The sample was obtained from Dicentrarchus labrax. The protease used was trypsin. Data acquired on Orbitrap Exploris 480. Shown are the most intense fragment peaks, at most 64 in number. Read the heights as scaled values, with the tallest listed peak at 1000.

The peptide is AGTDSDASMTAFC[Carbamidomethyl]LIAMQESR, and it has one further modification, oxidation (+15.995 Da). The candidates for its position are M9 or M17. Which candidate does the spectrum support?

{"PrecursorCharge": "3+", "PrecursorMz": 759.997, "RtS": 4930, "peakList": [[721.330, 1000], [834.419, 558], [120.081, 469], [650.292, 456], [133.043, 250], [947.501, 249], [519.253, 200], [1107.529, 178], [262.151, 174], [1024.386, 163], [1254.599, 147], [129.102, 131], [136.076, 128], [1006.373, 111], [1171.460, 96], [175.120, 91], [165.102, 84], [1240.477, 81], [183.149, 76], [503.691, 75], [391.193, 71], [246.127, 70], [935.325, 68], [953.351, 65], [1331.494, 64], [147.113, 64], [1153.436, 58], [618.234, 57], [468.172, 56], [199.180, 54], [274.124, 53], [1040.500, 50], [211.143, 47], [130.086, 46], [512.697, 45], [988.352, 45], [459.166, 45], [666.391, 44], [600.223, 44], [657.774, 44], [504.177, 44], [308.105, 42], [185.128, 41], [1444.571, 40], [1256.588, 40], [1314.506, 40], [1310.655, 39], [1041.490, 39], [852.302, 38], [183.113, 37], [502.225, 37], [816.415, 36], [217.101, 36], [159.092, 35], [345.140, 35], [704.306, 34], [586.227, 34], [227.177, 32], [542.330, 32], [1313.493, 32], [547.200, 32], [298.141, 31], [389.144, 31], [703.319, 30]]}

With the modification on M9 there is a fit to y5 at 650.292, y6 at 721.330 and y7 at 834.419; with it on M17 there is not. Localized to M9: AGTDSDASM[Oxidation]TAFC[Carbamidomethyl]LIAMQESR.

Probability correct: 99%
Explained peaks: 721.33 (y6) | 834.42 (y7) | 120.08 (imm. F) | 650.29 (y5) | 133.04 (imm. C(cam)) | 947.50 (y8) | 519.25 (y4) | 1107.53 (y9) | 262.15 (y2) | 1024.39 (b11) | 1254.60 (y10) | 1006.37 (b11-H2O) | 1171.46 (b12) | 175.12 (y1) | 391.19 (y3) | 246.13 (C[Carbamidomethyl]L-CO internal) | 953.35 (b10) | 1331.49 (b13) | 1153.44 (b12-H2O) | 618.23 (b7) | 199.18 (LI-CO internal) | 274.12 (C[Carbamidomethyl]L internal) | 600.22 (b7-H2O) | 308.11 (FC[Carbamidomethyl] internal) | 185.13 (IA internal) | 1444.57 (b14) | 852.30 (b9) | 502.23 (y4-NH3) | 345.14 (b4) | 704.31 (y6-NH3) | 227.18 (LI internal) | 547.20 (b6) | 703.32 (y6-H2O)